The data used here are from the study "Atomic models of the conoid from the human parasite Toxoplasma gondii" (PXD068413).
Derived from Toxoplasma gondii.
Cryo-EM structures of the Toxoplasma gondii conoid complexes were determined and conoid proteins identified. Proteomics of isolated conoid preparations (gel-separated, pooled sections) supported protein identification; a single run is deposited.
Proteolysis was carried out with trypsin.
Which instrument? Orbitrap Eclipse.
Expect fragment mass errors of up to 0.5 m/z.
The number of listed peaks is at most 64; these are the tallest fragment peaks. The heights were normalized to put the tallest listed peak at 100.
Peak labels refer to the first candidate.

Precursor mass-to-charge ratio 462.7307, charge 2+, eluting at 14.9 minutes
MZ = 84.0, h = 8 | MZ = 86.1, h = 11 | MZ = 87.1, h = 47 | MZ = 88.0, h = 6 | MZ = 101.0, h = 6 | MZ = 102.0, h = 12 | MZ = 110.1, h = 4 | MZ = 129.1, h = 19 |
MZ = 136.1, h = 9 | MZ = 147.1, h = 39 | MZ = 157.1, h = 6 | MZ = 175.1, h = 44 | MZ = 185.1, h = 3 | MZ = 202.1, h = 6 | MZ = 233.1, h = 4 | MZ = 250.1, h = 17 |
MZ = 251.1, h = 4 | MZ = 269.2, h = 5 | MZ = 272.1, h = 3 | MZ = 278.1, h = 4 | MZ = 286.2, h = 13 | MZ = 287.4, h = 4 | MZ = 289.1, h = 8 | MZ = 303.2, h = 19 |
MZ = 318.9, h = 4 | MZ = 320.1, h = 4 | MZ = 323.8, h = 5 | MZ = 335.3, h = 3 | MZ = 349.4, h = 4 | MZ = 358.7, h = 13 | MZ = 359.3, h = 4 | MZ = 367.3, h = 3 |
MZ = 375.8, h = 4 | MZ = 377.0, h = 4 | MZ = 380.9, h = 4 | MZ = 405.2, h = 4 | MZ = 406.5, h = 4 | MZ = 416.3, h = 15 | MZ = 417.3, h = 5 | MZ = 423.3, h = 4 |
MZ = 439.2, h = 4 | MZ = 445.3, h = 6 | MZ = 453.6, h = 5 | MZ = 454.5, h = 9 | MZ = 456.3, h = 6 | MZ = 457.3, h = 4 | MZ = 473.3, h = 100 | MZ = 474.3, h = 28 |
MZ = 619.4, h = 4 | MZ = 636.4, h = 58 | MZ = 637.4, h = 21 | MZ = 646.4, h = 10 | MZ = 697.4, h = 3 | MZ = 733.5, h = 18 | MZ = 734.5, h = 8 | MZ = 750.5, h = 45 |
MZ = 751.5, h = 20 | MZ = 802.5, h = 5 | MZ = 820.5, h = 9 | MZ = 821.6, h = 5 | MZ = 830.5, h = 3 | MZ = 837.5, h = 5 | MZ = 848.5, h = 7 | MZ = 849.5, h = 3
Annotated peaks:
| m/z | ion |
|---|---|
| 303.2 | y2 |
| 416.3 | y3 |
| 473.3 | y4 |
| 636.4 | y5 |
| 750.5 | y6 |
| 837.5 | y7 |
| 289.1 | b3 |
| 286.2 | y2-NH3 |
| 456.3 | y4-NH3 |
| 619.4 | y5-NH3 |
| 820.5 | y7-NH3 |
| 272.1 | b3-NH3 |
| 147.1 | a2 |
| 175.1 | y1 or b2 |
| 733.5 | y6-NH3 or b7-NH3 |
| 86.1 | Imm-L/I |
| 136.1 | Imm-Y |
| 417.3 | y3 isotope |
| 474.3 | y4 isotope |
| 637.4 | y5 isotope |
| 751.5 | y6 isotope |
| 821.6 | y7-NH3 isotope |
Proposed peptides:
#1 SSNYGIQR	almost certain
Modifications: none
Precursor error: +0.8 ppm
Explained intensity: 63%
Backbone bonds with an ion: 6 of 7
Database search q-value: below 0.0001
Species: Toxoplasma gondii
Neutral mass: 923.447 Da
Order not fixed by the main ion series: Q7-R8